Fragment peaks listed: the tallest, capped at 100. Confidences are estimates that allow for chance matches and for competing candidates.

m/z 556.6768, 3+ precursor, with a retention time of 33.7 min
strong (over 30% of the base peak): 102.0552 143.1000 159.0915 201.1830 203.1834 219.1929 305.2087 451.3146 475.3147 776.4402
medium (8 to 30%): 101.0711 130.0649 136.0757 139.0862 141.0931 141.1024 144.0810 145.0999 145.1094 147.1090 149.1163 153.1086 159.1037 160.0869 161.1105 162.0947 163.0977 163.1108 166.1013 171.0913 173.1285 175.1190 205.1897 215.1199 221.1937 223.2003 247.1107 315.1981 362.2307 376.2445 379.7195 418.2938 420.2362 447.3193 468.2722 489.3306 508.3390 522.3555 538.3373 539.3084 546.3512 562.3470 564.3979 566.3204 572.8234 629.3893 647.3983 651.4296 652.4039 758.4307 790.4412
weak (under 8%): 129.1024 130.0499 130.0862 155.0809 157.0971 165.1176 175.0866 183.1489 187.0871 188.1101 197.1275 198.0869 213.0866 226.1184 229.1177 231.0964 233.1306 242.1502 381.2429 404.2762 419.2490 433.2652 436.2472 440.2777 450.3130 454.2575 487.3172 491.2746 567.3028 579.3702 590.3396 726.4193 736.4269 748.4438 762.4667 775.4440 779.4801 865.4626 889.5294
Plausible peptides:
1) (itraq8)-GLATEIQSLK(itraq8) (0.99)
Molecular formula: C60[13C]14H130N18[15N]2O22
Precursor error: +0.4 ppm
Backbone bonds with an ion: 9 of 9
Observed mass: 1667.009 Da
Stretches of unproven order: none
Ions assigned:
451.3146 y1 +K(itraq8)
564.3979 y2 +L
651.4296 y3 +S
779.4801 y4 +Q
362.2307 b1 +(itraq8)-G
475.3147 b2 +L
546.3512 b3 +A
647.3983 b4 +T
776.4402 b5 +E
889.5294 b6 +I
762.4667 y4-NH3
381.2429 y4-H2O++
629.3893 b4-H2O
758.4307 b5-H2O
447.3193 a2
748.4438 a5
101.0711 imm Q
102.0552 imm E
305.2087 cleaved tag

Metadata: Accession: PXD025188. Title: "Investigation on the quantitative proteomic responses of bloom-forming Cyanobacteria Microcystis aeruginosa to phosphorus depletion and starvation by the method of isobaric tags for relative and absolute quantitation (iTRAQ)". Species: Microcystis aeruginosa. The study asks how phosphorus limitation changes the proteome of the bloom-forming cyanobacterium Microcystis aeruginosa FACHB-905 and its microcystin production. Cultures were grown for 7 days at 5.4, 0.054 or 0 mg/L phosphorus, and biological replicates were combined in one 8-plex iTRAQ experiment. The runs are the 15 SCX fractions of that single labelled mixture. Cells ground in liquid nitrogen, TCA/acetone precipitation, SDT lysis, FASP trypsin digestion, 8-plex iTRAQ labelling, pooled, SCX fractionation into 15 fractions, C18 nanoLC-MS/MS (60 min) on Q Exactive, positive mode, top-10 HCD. The sample: strain: FACHB-905; material: cells; medium: BG-11 with varied phosphorus; time: 7 days; mixed conditions: phosphorus 5.4 mg/L (2 replicates), 0.054 mg/L (3 replicates), 0 mg/L (3 replicates); fraction: SCX fraction 7. Digestion enzyme: trypsin. Precursors were fragmented using HCD; instrument: Q Exactive HF.